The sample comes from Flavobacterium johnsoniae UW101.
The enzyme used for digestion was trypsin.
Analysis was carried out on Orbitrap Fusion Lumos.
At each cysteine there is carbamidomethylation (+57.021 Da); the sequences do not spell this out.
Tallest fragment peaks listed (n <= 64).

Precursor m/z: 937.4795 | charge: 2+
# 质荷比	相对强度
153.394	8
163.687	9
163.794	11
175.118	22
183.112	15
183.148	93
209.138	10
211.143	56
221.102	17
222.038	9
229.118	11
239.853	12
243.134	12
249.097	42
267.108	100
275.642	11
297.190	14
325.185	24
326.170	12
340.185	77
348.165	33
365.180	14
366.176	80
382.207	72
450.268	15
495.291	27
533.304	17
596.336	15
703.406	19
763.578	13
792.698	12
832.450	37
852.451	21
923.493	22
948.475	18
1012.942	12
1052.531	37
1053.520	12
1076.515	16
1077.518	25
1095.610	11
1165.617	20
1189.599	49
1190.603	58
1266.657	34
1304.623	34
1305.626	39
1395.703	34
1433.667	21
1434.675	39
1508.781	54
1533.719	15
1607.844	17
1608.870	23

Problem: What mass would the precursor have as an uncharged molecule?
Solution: 1872.944 Da, obtained as 2 × (m/z − 1.00728).

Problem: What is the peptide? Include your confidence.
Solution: EHVLETLEAYISNLSR - almost certain

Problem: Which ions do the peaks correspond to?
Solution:
175.118	y1
249.097	b2-H2O
267.108	b2
348.165	b3-H2O
366.176	b3
852.451	y7
923.493	y8
1052.531	y9
1165.617	y10
1266.657	y11
1395.703	y12
1508.781	y13
1607.844	y14

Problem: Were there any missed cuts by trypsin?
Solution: Missed cleavages: none.

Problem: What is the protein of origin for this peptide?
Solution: Prephenate dehydrogenase (Fjoh_0515, A5FML4), residues 236 to 251.

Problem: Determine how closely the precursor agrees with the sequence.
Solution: The calculated m/z equals 937.4863; accordingly, the error equals -7.3 ppm.

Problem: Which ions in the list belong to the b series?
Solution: b2 and b3.